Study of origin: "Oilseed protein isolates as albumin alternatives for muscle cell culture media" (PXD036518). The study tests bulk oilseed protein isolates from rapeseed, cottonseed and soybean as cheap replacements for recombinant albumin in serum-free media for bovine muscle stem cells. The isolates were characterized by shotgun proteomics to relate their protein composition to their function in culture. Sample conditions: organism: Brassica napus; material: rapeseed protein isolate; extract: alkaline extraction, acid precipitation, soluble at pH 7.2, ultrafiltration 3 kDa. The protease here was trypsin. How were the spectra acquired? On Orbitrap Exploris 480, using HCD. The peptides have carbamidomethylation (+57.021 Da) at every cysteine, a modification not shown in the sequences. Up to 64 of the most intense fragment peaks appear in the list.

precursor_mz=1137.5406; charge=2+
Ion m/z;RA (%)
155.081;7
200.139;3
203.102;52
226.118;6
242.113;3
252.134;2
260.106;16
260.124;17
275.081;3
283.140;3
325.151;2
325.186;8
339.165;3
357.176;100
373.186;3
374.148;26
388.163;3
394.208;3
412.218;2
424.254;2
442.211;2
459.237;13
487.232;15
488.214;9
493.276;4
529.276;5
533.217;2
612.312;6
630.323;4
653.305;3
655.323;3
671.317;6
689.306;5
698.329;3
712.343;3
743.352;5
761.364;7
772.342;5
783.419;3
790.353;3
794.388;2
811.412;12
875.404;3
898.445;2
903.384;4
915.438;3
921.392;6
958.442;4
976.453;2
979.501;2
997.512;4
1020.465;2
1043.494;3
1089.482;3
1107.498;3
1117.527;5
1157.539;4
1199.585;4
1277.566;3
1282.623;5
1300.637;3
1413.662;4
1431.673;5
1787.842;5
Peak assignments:
203.102  y2 +PS
260.124  y3 +G
357.176  y4 +P
488.214  y5 +M
1117.527  y10
1277.566  y11 +C
1787.842  y16
260.106  b2 +VC
374.148  b3 +N
487.232  b4 +I
712.343  b6 +PQ
811.412  b7 +V
898.445  b8 +S
997.512  b9 +V
1157.539  b10 +C
242.113  y3-H2O
339.165  y4-H2O
794.388  b7-NH3
979.501  b9-H2O
459.237  a4
783.419  a7
155.081  internal PG
226.118  internal PQ
252.134  internal PGP
275.081  internal CN
325.186  internal NIP
373.186  internal PFQ
388.163  internal CNI
412.218  internal PQVS
529.276  internal PFQK(+27.99)
533.217  internal CPFQ
630.323  internal PFQK(+27.99)T
671.317  internal PQVSVC
761.364  internal PFQK(+27.99)TM
Peptide candidates:
1. VCNIPQVSVCPFQK(+27.99)TMPGPS [0.90]
PTMs: formylation on K14; Theoretical neutral mass: 2273.0643 Da; Explained intensity: 77%; Cleavages seen: 12 of 19; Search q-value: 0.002; Precursor neutral mass: 2273.067 Da; Residues whose order the peaks leave open: V1-C2, P5-Q6, P11-T15, P19-S20